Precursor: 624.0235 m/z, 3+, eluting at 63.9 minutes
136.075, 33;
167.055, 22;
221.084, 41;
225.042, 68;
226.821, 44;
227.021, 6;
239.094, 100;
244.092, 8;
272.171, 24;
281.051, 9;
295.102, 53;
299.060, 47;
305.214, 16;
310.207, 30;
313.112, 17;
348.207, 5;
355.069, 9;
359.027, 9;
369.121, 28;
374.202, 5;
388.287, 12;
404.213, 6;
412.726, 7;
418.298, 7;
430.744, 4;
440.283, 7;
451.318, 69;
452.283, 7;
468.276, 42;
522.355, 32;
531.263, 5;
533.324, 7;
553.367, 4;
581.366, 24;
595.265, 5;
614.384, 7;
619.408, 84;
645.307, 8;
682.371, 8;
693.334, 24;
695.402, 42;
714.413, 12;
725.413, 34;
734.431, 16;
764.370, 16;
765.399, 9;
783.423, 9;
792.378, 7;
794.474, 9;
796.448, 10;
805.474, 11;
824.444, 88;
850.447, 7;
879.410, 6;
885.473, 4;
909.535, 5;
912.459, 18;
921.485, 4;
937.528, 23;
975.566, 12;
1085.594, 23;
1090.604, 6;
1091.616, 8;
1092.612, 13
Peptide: [+304.2071]-YINELQAN[+0.9840]PAK[+304.2071]
Match confidence: 0.99
Mods: a TMTpro tag on the N-terminus, deamidation on N8 and a TMTpro tag on K11; Chemical formula: C72[13C]14H138N16[15N]4O25; Monoisotopic mass: 1869.0493 Da; Share of listed intensity explained: 38%; Cleavages seen: 9 of 10; Neutral mass: 1869.049 Da
Annotated peaks:
136.075, 33 (immonium Y);
167.055, 22 (unknown);
221.084, 41 (unknown);
225.042, 68 (unknown);
226.821, 44 (unknown);
227.021, 6 (unknown);
239.094, 100 (unknown);
244.092, 8 (unknown);
272.171, 24 (unknown);
281.051, 9 (unknown);
295.102, 53 (unknown);
299.060, 47 (unknown);
305.214, 16 (intact tag);
310.207, 30 (y3++);
313.112, 17 (unknown);
348.207, 5 (unknown);
355.069, 9 (unknown);
359.027, 9 (unknown);
369.121, 28 (unknown);
374.202, 5 (unknown);
388.287, 12 (unknown);
404.213, 6 (unknown);
412.726, 7 (unknown);
418.298, 7 (unknown);
430.744, 4 (unknown);
440.283, 7 (a1);
451.318, 69 (y1);
452.283, 7 (unknown);
468.276, 42 (b1);
522.355, 32 (y2);
531.263, 5 (unknown);
533.324, 7 (unknown);
553.367, 4 (a2);
581.366, 24 (unknown);
595.265, 5 (unknown);
614.384, 7 (unknown);
619.408, 84 (y3);
645.307, 8 (unknown);
682.371, 8 (unknown);
693.334, 24 (unknown);
695.402, 42 (b3);
714.413, 12 (unknown);
725.413, 34 (unknown);
734.431, 16 (y4);
764.370, 16 (unknown);
765.399, 9 (unknown);
783.423, 9 (unknown);
792.378, 7 (unknown);
794.474, 9 (unknown);
796.448, 10 (a4);
805.474, 11 (y5);
824.444, 88 (b4);
850.447, 7 (unknown);
879.410, 6 (unknown);
885.473, 4 (unknown);
909.535, 5 (a5);
912.459, 18 (unknown);
921.485, 4 (unknown);
937.528, 23 (b5);
975.566, 12 (unknown);
1085.594, 23 (unknown);
1090.604, 6 (unknown);
1091.616, 8 (unknown);
1092.612, 13 (unknown)

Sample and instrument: Enzymatic digestion was performed using trypsin. Which instrument? Orbitrap Fusion Lumos.